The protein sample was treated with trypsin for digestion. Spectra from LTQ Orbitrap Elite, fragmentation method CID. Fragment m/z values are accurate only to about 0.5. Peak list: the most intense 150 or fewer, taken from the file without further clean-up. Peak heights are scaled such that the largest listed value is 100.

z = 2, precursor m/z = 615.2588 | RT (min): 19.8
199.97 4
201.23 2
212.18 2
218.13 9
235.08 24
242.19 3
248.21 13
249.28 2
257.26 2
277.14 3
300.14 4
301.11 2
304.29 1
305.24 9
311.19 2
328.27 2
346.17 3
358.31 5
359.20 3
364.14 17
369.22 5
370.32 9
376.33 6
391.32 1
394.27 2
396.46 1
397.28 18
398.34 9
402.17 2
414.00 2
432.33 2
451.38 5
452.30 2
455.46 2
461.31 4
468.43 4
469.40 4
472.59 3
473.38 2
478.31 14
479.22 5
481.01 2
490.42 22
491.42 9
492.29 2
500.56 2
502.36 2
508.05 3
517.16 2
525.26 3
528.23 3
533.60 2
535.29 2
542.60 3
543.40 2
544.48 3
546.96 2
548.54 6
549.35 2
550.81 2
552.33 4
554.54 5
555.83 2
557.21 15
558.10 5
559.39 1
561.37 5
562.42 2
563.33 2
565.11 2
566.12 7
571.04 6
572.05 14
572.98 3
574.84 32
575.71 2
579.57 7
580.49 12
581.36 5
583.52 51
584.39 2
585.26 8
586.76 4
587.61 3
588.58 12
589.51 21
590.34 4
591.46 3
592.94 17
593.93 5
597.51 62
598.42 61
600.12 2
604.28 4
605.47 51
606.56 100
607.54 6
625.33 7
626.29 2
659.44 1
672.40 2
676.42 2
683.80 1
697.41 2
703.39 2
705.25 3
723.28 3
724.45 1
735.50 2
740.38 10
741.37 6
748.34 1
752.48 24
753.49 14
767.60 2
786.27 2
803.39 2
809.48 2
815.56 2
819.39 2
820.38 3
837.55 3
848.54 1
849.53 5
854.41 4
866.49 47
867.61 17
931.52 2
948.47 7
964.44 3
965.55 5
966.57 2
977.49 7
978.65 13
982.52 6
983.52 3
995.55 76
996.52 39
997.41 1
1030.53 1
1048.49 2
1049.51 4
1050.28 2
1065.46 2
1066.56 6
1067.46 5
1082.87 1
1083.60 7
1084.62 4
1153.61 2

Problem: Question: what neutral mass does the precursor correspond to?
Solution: The calculation (m/z − 1.00728) × 2 returns 1228.503 Da.

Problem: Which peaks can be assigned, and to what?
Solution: 248.21 -> y2 | 376.33 -> y3 | 490.42 -> y4 | 605.47 -> y5 | 752.48 -> y6 | 866.49 -> y7 | 995.55 -> y8 | 572.05 -> y9(2+) | 235.08 -> b2 | 364.14 -> b3 | 478.31 -> b4 | 625.33 -> b5 | 740.38 -> b6 | 854.41 -> b7 | 982.52 -> b8 | 1083.60 -> b9 | 358.31 -> y3-H2O | 977.49 -> y8-H2O | 978.65 -> y8-NH3 | 346.17 -> b3-H2O | 461.31 -> b4-NH3 | 723.28 -> b6-NH3 | 964.44 -> b8-H2O | 1066.56 -> b9-NH3 | 606.56 -> prec-H2O(2+) | 479.22 -> b4 13C | 491.42 -> y4 13C | 626.29 -> b5 13C | 724.45 -> b6-NH3 13C | 741.37 -> b6 13C | 753.49 -> y6 13C | 867.61 -> y7 13C | 983.52 -> b8 13C | 996.52 -> y8 13C | 1084.62 -> b9 13C

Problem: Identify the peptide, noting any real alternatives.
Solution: SM[Oxidation]ENFDNQTK
Chance of being right: 99%

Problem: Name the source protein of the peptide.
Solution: Hydrolase (SAMEA1402366_00732, A0AB74R0J5), residues 177 to 186; the same sequence is also encoded elsewhere (other genes: 3).

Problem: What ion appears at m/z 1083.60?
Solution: You are looking at b9 at m/z 1083.60, which corresponds to the first 9 residues (SMENFDNQT), charge 1+.

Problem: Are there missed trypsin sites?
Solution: No, none.